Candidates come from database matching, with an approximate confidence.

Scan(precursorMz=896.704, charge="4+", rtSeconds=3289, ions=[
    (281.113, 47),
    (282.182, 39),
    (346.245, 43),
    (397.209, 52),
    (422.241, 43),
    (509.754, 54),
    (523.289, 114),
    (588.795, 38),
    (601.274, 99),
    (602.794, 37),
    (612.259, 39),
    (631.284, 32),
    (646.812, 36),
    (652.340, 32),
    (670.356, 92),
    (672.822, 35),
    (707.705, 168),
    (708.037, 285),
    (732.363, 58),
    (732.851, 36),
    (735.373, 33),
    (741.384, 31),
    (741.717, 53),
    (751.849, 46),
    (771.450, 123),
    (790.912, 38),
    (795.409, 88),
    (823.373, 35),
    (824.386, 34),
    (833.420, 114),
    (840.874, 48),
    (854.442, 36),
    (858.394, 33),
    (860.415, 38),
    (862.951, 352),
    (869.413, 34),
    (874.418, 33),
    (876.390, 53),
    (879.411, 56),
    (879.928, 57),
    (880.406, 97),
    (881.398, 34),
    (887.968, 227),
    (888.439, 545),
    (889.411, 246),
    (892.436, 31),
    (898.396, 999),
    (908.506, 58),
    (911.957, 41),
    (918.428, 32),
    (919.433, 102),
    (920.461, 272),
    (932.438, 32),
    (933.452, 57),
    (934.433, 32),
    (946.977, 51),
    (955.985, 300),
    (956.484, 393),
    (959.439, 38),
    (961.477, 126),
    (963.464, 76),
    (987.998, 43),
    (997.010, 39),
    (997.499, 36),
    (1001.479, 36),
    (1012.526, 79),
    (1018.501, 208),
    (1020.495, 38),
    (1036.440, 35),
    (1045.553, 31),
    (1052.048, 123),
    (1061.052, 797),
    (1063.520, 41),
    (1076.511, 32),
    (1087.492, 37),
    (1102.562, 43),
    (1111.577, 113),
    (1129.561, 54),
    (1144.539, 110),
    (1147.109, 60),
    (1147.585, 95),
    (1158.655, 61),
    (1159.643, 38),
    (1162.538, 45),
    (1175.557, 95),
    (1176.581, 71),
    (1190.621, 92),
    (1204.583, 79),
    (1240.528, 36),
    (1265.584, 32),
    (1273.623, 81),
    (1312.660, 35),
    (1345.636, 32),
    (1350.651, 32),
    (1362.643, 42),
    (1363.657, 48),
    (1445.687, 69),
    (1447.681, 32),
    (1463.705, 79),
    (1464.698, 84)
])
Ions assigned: y3 (346.245), y7 (771.450), y8 (908.506), y9 (1045.553), y10 (1158.655), y16++ (862.951), y17++ (920.461), y18++ (955.985), y19++ (1012.526), y20++ (1061.052), y20+++ (707.705), y21++ (1111.577), y21+++ (741.384), y22++ (1147.109), y23++ (1190.621), b6 (523.289), b7 (670.356), b8 (833.420), b9 (961.477), b10 (1018.501), b11 (1204.583), b13 (1362.643), b14 (1463.705), y16-NH3++ (854.442), y17-NH3++ (911.957), y18-H2O++ (946.977), y20-H2O++ (1052.048), y21-H2O++ (1102.562), b7-H2O (652.340), b10-NH3 (1001.479), b13-NH3 (1345.636), b14-H2O (1445.687), a11 (1176.581), parent-NH3++++ (892.436), PIA internal (282.182), PIAN(+0.98) internal (397.209), PPAGV internal (422.241), y20+++ isotope (708.037), y21+++ isotope (741.717), y18++ isotope (956.484), b13 isotope (1363.657), b14 isotope (1464.698)
Peptide matches:
  TPPAGVFYQGWSATPIAN(+0.98)GSLGHDIHHPRGDAKK (prob. 0.95)
Mods: deamidation on N18 | Chemical formula: C161H239N47O47 | Theoretical neutral mass: 3582.7756 Da | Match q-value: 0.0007

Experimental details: Protein cleavage by trypsin. Fragment spectra were generated by HCD and measured on Q Exactive HF-X.